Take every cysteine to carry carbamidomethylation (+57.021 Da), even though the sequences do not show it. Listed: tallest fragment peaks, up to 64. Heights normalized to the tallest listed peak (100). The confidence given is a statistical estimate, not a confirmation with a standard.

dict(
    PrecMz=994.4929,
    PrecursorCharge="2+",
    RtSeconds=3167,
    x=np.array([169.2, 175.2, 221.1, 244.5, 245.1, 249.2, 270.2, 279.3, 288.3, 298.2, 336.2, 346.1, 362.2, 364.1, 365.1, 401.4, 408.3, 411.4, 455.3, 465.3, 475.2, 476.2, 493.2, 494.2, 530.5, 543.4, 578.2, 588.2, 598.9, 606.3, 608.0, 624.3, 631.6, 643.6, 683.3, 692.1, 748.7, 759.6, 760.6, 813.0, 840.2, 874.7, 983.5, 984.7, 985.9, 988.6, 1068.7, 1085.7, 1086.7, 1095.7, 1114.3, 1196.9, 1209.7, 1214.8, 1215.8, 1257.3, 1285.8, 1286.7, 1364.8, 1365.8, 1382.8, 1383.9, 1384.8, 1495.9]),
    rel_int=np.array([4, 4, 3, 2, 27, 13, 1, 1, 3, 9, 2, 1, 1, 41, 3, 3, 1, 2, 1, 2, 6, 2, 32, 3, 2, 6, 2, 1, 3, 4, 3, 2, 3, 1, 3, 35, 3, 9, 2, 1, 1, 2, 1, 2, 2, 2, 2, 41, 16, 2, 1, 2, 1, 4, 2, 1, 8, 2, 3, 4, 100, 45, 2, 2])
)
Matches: {"[Formyl]-GYDEIPAEPNDKTEILR": "moderate, 80%"}
Neutral mass: 1986.971 Da
Interpreted peaks: 175.2 -> y1, 221.1 -> a2, 249.2 -> b2, 288.3 -> y2, 364.1 -> b3, 365.1 -> b3 iso1, 401.4 -> y3, 465.3 -> a4, 475.2 -> b4-H2O, 476.2 -> b4-H2O iso1, 493.2 -> b4, 494.2 -> b4 iso1, 543.4 -> y9^2+, 578.2 -> a5, 598.9 -> y10-H2O^2+, 606.3 -> b5, 608.0 -> y10^2+, 631.6 -> y5, 692.1 -> y12^2+, 748.7 -> y13^2+, 759.6 -> y6, 760.6 -> y6 iso1, 1068.7 -> y9-NH3, 1085.7 -> y9, 1086.7 -> y9 iso1, 1214.8 -> y10, 1215.8 -> y10 iso1, 1285.8 -> y11, 1286.7 -> y11 iso1, 1364.8 -> y12-H2O, 1365.8 -> y12-NH3, 1382.8 -> y12, 1383.9 -> y12 iso1

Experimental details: In terms of species, the sample is from Homo sapiens. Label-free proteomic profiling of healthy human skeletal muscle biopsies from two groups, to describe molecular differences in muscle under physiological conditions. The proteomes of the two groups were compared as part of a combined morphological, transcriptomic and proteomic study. Recorded for this sample: material: skeletal muscle biopsy; clinical group: healthy (no neuromuscular disorder); extract: whole tissue protein lysate, tryptic digest. Peptides were generated by digestion with trypsin. Measured on Orbitrap Fusion Lumos (HCD). MS2 resolution: low (0.5 m/z tolerance).